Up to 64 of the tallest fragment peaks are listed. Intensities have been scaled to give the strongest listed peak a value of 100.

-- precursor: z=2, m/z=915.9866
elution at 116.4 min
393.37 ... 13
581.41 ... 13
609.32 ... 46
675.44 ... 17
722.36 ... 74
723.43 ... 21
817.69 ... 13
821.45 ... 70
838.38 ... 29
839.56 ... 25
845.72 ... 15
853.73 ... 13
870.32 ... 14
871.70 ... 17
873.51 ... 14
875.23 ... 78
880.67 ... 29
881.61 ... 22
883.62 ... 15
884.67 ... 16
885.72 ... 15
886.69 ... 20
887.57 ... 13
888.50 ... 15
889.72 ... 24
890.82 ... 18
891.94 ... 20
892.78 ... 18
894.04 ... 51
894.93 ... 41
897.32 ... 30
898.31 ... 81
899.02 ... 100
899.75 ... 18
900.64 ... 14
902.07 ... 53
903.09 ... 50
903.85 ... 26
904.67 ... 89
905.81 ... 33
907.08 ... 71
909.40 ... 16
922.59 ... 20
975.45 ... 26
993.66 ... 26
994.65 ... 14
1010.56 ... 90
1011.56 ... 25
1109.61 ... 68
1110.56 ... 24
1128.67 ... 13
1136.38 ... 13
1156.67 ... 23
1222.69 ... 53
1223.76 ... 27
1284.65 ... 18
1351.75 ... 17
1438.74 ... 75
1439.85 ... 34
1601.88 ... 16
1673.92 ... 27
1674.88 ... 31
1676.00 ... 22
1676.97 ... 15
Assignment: (tmt)-YSELVTAYQMLQR
Certainty: 0.99
Not ruled out: n/a
PTMs: a TMT 6/10/11-plex tag on the N-terminus | Calculated mass: 1829.9549 Da | Precursor error: +2.1 ppm | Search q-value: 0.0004 | From protein: Golgin subfamily A member 4 (GOLGA4, Q13439)
Labelled peaks: 1010.56 -> y8, 1438.74 -> y12, 722.36 -> b4, 907.08 -> precursor-H2O^2, 821.45 -> b5, 1109.61 -> y9, 1222.69 -> y10, 609.32 -> b3, 1439.85 -> y12 isotope, 838.38 -> y6, 1223.76 -> y10 isotope, 993.66 -> b7, 975.45 -> b7-H2O, 1011.56 -> y8 isotope, 1110.56 -> y9 isotope, 1156.67 -> b8, 723.43 -> b4 isotope, 922.59 -> b6, 1284.65 -> b9, 1351.75 -> y11, 675.44 -> y5, 909.40 -> y7, 994.65 -> b7 isotope, 581.41 -> a3, 393.37 -> b1, 1128.67 -> a8

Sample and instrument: The sample under study is from Homo sapiens. Experimental condition: material: GFP-trap pulldown from cultured cells; treatment: GFP-trap pull-down; method: TMT 10plex, high-pH fractionated, SPS-MS3, Proteome Discoverer result file. Digested with trypsin. Fragmentation | CID. Fragments were measured at unit resolution, so match them within 0.5 m/z.